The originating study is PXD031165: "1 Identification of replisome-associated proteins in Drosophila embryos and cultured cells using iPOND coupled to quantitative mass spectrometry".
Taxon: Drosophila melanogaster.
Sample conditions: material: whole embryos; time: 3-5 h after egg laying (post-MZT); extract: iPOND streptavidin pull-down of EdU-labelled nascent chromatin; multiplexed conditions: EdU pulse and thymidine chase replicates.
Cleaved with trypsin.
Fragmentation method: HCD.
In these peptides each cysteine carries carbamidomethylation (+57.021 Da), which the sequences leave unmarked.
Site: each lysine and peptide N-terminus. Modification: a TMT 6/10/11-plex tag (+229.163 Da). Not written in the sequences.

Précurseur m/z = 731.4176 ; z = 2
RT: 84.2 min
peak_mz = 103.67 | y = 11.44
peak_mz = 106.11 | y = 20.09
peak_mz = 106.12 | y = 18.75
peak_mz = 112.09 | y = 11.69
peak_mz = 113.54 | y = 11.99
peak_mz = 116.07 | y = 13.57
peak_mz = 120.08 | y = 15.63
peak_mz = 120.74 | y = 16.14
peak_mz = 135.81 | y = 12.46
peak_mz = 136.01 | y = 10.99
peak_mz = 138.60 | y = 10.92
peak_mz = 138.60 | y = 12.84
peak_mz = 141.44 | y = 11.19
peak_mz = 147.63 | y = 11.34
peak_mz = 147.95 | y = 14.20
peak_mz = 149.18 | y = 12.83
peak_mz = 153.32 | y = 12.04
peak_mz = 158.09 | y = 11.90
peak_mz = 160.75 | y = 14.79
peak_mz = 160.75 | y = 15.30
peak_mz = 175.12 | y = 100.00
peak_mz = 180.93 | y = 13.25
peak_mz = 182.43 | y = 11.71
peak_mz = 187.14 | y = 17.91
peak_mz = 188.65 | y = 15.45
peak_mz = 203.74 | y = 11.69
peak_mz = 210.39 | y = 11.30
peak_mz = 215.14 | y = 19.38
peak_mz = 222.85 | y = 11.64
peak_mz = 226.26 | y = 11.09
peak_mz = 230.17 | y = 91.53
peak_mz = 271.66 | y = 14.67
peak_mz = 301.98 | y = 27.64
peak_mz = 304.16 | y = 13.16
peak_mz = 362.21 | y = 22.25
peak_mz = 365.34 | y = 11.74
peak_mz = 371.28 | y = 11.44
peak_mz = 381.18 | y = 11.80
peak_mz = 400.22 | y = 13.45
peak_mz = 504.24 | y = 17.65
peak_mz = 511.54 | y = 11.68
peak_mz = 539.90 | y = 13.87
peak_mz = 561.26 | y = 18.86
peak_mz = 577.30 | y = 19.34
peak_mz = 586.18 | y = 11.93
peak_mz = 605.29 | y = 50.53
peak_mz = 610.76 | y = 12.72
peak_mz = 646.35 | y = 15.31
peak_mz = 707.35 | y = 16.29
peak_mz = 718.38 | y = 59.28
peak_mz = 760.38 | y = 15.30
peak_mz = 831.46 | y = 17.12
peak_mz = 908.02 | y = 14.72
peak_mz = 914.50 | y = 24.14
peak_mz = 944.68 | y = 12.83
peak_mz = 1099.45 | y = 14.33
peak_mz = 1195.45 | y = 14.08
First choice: CNTLITLIER
Confidence: firm
Mods: only the fixed ones; Precursor error: -1.2 ppm; Backbone bonds with an ion: 6 of 9; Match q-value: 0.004; Protein match: Chromatin-remodeling complex ATPase chain Iswi (Iswi, Q24368); Position in protein: 956-965; Taxon: Drosophila melanogaster; Precursor neutral mass: 1460.821 Da; Order not fixed by the main ion series: C1-N2, T6-I8
Marked peaks: R-NH3 immonium (112.09) | y1-NH3 (158.09) | y1 (175.12) | intact tag (230.17) | y2 (304.16) | a1 (362.21) | y3-NH3 (400.22) | b2 (504.24) | a3 (577.30) | b3 (605.29) | b4 (718.38) | b5 (831.46) | b6-H2O (914.50)